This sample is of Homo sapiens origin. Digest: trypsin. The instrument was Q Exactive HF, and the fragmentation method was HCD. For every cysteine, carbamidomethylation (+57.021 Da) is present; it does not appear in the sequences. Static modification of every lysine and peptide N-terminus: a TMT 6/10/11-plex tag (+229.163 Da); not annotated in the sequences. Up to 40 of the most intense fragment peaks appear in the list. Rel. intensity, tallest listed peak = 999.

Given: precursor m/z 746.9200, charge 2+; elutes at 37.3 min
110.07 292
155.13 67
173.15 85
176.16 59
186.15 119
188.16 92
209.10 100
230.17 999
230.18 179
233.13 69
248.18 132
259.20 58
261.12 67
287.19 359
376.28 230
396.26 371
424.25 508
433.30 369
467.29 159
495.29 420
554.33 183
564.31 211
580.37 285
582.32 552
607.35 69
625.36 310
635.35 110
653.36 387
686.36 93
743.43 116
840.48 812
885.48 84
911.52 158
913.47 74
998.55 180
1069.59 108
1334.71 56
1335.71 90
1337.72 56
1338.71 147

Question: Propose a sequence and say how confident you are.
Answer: GHASAPYFGK, probability 99%

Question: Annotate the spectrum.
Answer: 110.07: H immonium, 209.10: HA internal, 230.17: tag ion, 233.13: PY-CO internal, 259.20: a1, 261.12: PY internal, 287.19: b1, 376.28: y1, 396.26: a2, 424.25: b2, 433.30: y2, 467.29: a3, 495.29: b3, 554.33: a4, 564.31: b4-H2O, 580.37: y3, 582.32: b4, 625.36: a5, 635.35: b5-H2O, 653.36: b5, 743.43: y4, 840.48: y5, 885.48: a7, 911.52: y6, 913.47: b7, 998.55: y7, 1069.59: y8

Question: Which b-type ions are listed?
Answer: b1, b2, b3, b4, b5 and b7.